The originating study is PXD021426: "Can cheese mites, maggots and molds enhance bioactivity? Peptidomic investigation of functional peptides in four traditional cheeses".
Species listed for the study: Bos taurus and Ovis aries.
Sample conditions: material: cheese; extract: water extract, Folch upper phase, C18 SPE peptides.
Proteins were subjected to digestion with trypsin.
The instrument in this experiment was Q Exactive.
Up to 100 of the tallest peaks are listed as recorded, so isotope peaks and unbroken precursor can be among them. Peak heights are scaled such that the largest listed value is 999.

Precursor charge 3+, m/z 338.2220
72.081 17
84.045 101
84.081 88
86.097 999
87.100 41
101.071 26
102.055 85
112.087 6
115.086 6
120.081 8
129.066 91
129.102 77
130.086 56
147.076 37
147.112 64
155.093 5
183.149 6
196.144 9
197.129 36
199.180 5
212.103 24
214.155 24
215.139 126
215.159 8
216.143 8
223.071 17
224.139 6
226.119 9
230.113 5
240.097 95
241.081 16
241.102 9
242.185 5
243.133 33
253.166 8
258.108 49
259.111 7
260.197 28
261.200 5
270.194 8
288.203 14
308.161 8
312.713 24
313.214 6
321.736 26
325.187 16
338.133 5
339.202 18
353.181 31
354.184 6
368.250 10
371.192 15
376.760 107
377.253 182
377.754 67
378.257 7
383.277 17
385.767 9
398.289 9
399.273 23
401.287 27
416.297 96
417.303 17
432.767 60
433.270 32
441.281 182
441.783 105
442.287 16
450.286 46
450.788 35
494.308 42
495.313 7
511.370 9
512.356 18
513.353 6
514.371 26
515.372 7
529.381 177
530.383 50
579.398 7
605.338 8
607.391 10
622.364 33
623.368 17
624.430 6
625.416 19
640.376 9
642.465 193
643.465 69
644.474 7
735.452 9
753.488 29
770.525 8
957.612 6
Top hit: LEQLLRLK (prob. 99%)
Monoisotopic mass: 1011.6441 Da
Mass error: +0.1 ppm
Share of listed intensity explained: 79%
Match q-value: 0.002
Precursor neutral mass: 1011.644 Da
Peak assignments: 84.045: E-H2O immonium, 84.081: K-NH3 immonium, 86.097: L/I immonium, 87.100: L/I immonium isotope, 101.071: Q immonium, 102.055: E immonium, 112.087: R-NH3 immonium, 129.102: y1-H2O, 130.086: y1-NH3, 147.112: y1, 215.139: a2, 216.143: a2 isotope, 230.113: internal EQ-CO, 240.097: internal EQ-H2O, 241.102: internal EQ-H2O isotope, 242.185: y2-H2O, 243.133: b2, 258.108: internal EQ, 259.111: internal EQ isotope, 260.197: y2, 261.200: y2 isotope, 270.194: internal LR, 321.736: y5^2+, 353.181: b3-H2O, 354.184: b3-H2O isotope, 371.192: b3, 377.253: y6-NH3^2+, 377.754: y6-NH3^2+ isotope, 378.257: y6-NH3^2+ 2nd isotope, 383.277: internal LLR, 385.767: y6^2+, 398.289: y3-H2O, 399.273: y3-NH3, 416.297: y3, 417.303: y3 isotope, 441.281: y7-H2O^2+, 441.783: y7-H2O^2+ isotope, 442.287: y7-H2O^2+ 2nd isotope, 450.286: y7^2+, 450.788: y7^2+ isotope, 511.370: y4-H2O, 512.356: y4-NH3, 529.381: y4, 530.383: y4 isotope, 642.465: y5, 643.465: y5 isotope, 735.452: b6-H2O, 770.525: y6